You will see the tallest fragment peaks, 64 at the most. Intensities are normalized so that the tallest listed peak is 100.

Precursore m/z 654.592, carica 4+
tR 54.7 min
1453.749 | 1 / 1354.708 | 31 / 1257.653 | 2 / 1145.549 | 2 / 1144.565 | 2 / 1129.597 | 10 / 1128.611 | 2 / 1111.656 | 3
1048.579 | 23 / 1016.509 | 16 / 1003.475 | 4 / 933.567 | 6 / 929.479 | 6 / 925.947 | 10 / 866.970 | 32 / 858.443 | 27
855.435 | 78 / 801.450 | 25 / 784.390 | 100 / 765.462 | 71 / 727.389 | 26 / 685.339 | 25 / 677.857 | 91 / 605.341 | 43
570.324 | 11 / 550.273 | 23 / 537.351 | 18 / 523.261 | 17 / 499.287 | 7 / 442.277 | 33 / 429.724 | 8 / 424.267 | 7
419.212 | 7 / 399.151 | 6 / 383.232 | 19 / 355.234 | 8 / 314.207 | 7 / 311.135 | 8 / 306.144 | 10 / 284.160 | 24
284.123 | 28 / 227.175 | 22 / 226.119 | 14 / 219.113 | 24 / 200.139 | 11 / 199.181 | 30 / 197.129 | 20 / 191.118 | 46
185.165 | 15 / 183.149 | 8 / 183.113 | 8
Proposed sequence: ARPVILDPADPTGNVAGGNPEGWRR (probable, 90%)
Formula: C113H179N37O35
Calculated monoisotopic mass: 2614.3364 Da
Backbone bonds with an ion: 6 of 24
Neutral mass: 2614.339 Da
Labelled peaks: 284.123: int DPA | 383.232: b7++ | 399.151: int DPAD | 424.267: b4 | 499.287: y3-H2O | 523.261: y15+++ | 537.351: b5 | 550.273: y10++ | 685.339: y13++ | 765.462: b7 | 784.390: y15++ | 925.947: y18++ | 1048.579: b10 | 1128.611: b11-NH3
Looks chimeric with: LLSPVVPQISAPQSNKER (3+), giving 227.175: b2 | 314.207: b3 | 858.443: y7 | 929.479: y8 | 1016.509: y9 | 1129.597: y10 | 1257.653: y11 | 1354.708: y12

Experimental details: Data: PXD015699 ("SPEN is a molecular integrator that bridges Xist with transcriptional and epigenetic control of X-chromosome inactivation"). Species sampled: Mus musculus. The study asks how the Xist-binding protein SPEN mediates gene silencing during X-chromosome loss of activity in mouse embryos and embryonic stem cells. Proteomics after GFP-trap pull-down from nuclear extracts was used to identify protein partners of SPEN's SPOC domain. Sample details: material: nuclear extract; extract: GFP-trap immunoprecipitate. Digestion of the proteins employed trypsin. The instrument in this experiment was Q Exactive HF-X; ions were fragmented by HCD.